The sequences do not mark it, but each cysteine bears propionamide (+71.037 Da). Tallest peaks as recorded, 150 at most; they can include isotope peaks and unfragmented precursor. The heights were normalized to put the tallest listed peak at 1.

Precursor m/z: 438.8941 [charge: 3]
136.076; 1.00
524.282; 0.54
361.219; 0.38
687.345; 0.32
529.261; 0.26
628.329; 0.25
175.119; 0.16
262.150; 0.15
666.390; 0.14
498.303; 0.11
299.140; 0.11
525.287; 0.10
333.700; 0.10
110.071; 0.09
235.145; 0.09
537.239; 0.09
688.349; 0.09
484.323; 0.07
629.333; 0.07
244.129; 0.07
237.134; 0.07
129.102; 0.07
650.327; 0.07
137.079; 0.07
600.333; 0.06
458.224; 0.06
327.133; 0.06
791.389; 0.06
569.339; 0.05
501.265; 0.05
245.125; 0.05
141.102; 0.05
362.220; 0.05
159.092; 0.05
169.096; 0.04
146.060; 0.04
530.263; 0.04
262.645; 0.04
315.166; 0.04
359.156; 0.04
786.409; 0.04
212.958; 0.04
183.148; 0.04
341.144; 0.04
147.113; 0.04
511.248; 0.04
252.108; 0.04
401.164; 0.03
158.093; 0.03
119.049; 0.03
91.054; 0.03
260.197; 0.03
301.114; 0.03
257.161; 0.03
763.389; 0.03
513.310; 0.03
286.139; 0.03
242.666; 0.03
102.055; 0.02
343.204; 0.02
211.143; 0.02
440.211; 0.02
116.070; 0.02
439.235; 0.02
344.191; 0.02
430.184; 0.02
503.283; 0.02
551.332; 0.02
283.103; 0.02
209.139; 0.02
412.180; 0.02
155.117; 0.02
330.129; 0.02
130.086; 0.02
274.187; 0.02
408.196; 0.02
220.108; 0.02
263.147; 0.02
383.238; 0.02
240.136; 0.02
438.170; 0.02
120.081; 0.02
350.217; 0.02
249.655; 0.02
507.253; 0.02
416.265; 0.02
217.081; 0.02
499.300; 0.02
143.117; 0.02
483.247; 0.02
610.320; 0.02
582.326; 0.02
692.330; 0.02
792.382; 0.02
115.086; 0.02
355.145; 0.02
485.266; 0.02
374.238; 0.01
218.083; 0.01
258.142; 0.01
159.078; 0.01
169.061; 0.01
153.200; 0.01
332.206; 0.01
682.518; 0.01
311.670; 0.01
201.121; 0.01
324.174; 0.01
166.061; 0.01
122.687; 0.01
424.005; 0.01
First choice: KDDVAVYYVSR (very high, 99%)
Modified residues: none; Elemental formula: C59H91N15O19; Monoisotopic mass: 1313.6616 Da; Matched intensity: 64%; Cleavages seen: 9 of 10; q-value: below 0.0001; From protein: long-chain-fatty-acid--CoA ligase (SLC27A2, F1MQP2); Residues whose order the peaks leave open: K1-D2
Assignments:
- y1, 175.12
- y2, 262.15
- y3, 361.22
- y4, 524.28
- y4++, 262.65
- y5, 687.35
- y6, 786.41
- b2, 244.13
- b3, 359.16
- b4, 458.22
- b5, 529.26
- b6, 628.33
- b7, 791.39
- y1-NH3, 158.09
- y2-NH3, 245.13
- y3-NH3, 344.19
- y4-NH3, 507.25
- b3-H2O, 341.14
- b5-H2O, 511.25
- b6-H2O, 610.32
- a5, 501.27
- a6, 600.33
- internal-DVA, 286.14
- internal-YY-CO, 299.14
- internal-YY, 327.13
- internal-DDV, 330.13
- internal-DDVA, 401.16
- Imm-Y, 136.08
- Imm-Y iso1, 137.08
- y4++ iso1, 263.15
- y3 iso1, 362.22
- y4 iso1, 525.29
- b5 iso1, 530.26
- b6 iso1, 629.33
- y5 iso1, 688.35

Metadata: Species: Bos taurus. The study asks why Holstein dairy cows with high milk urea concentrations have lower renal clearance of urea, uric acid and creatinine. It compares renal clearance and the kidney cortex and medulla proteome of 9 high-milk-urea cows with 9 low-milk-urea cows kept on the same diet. Recorded for this sample: strain: German Holstein; material: kidney cortex and medulla; medium: total mixed ration, 15% crude protein. The peptides result from digestion with trypsin. Spectra were acquired on Q Exactive HF.